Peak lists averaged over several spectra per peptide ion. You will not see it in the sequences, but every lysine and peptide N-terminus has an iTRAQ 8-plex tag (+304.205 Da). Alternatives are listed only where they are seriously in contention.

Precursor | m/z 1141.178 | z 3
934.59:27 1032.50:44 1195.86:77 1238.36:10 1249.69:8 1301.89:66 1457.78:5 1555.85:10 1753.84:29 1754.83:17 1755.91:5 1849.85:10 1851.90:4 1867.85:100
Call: EQQEEGNEGFDGENPPSQIVINDEDGDR
How sure: 60%
Ions assigned: 1032.50: y9, 1457.78: y13, 1753.84: b13, 1867.85: b14 +N, 934.59: b14++, 1195.86: b19++, 1301.89: b21++ +VI, 1849.85: b14-H2O, 1754.83: b13 M+1

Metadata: In terms of species, the sample is from Arabidopsis thaliana. Fragmentation mode: CID. MS2 resolution: low (0.5 m/z tolerance).